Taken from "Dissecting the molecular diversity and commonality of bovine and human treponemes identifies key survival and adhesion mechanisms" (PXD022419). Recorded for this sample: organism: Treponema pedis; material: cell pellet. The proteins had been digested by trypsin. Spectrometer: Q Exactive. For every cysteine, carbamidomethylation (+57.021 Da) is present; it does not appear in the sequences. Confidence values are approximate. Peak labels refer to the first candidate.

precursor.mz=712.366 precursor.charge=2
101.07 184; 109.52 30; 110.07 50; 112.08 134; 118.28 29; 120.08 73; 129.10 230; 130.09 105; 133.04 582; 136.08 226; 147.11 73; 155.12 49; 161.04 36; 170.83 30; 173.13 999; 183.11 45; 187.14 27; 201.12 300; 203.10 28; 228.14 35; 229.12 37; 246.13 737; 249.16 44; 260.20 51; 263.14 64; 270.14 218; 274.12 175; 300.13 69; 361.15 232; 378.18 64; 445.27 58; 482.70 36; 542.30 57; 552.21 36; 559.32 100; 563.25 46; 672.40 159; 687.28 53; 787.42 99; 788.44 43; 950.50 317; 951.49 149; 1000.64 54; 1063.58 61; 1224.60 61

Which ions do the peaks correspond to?
101.07 immonium Q | 129.10 y(1)-H2O | 130.09 y(1)-NH3 | 133.04 immonium C(cam) | 136.08 immonium Y | 147.11 y(1) | 173.13 a(2) | 183.11 b(2)-H2O | 201.12 b(2) | 228.14 LN internal | 229.12 DL internal | 246.13 CI-CO internal | 260.20 y(2) | 274.12 CI internal | 300.13 NGQ internal | 361.15 b(3) | 445.27 y(4) | 542.30 y(5)-NH3 | 559.32 y(5) | 672.40 y(6) | 787.42 y(7) | 950.50 y(8) | 1063.58 y(9)

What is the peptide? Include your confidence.
#1 TVCIYDLNGQLK: high

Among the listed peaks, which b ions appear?
b2 and b3.

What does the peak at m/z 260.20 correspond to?
The annotation at m/z 260.20 is y(2), which stands for the last 2 residues (LK), charge 1+.